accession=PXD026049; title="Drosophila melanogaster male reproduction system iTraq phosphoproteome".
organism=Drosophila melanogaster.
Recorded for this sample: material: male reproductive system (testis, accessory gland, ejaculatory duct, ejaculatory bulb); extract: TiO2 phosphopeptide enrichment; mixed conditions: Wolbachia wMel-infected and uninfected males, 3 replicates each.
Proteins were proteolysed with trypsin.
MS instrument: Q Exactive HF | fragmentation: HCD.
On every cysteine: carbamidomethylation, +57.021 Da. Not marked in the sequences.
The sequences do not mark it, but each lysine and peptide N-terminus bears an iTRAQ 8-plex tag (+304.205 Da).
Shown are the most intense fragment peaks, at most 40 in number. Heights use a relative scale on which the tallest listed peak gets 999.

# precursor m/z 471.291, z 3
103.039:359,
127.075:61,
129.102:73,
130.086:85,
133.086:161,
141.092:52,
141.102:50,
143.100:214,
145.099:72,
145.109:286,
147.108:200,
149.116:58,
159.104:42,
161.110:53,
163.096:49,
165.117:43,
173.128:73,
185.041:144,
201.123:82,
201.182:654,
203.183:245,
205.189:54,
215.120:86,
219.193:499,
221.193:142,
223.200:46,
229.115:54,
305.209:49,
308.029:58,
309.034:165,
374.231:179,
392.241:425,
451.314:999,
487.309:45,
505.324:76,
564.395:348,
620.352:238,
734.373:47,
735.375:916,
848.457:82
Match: SIDDLIK
Confidence in the match: 25%
Runners-up: SIDDIIK [25%]; SLDDLLK [25%]; SLDDIIK [25%]
The sequence fits with Ile and with Leu.
Precursor neutral mass: 1410.851 Da
Identified fragments, taking the likeliest candidate:
- int(ID-CO), 201.123
- int(ID), 229.115
- intact tag, 305.209
- b1, 392.241
- y1, 451.314
- b2-H2O, 487.309
- b2, 505.324
- y2, 564.395
- b3, 620.352
- b4, 735.375
- b5, 848.457